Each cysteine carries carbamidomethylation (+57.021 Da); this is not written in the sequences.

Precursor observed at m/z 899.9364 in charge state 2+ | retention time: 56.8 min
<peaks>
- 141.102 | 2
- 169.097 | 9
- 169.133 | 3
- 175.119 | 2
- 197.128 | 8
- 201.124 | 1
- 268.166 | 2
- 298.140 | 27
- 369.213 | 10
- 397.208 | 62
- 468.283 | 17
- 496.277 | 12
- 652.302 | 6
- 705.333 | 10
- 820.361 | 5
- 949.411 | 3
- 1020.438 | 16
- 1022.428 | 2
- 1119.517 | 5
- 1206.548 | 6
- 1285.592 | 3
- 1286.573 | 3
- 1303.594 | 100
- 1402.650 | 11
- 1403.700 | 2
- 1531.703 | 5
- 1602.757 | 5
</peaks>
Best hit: VPAEVPSVAEDCEQLR
Match probability: 0.99
Elemental formula: C75H123N21O28S | Calculated monoisotopic mass: 1797.8567 Da | Precursor error: +0.9 ppm | Organism: Solanum lycopersicum | Specificity: one end was not made by the enzyme
Fragment annotation:
- internal PA-CO, 141.102
- internal PA, 169.097
- a2, 169.133
- y1, 175.119
- b2, 197.128
- b3, 268.166
- internal PAE, 298.140
- a4, 369.213
- b4, 397.208
- a5, 468.283
- b5, 496.277
- y11^2, 652.302
- y5, 705.333
- y6, 820.361
- y7, 949.411
- y8, 1020.438
- y9, 1119.517
- y10, 1206.548
- y11-H2O, 1285.592
- y11-NH3, 1286.573
- y11, 1303.594
- y12, 1402.650
- y13, 1531.703
- y14, 1602.757

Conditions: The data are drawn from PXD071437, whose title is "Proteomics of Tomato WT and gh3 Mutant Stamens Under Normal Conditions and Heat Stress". This sample is of Solanum lycopersicum origin. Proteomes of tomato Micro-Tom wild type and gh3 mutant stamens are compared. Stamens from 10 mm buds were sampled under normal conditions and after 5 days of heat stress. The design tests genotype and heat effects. Sample details: strain: Micro-Tom; material: stamens from 10 mm floral buds. Proteins were cut into peptides with trypsin. Acquired on Q Exactive.